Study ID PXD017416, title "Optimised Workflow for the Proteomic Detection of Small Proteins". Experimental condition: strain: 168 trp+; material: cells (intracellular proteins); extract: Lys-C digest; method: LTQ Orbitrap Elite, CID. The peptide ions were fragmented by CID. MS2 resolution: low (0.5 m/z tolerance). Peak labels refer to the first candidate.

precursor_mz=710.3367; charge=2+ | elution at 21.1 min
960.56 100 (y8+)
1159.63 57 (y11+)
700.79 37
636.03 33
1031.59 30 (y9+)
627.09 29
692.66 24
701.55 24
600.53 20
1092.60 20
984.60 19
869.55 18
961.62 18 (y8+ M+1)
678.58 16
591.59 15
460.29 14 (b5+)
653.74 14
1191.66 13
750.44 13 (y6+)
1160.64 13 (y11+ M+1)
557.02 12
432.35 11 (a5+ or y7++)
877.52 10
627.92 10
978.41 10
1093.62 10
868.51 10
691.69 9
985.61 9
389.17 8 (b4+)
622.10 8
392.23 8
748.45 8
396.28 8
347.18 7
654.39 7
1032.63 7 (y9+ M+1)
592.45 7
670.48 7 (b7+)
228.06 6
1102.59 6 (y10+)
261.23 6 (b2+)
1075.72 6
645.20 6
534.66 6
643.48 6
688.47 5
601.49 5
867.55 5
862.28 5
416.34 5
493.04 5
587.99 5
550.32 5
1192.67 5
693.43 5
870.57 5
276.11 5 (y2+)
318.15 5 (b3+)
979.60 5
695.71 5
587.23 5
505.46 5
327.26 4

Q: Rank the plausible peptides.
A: IM(ox)GAAPITEDEEK, 0.99

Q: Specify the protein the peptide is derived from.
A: Chorismate synthase (aroC, P31104), residues 87 to 99.

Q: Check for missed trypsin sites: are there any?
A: Count: 0.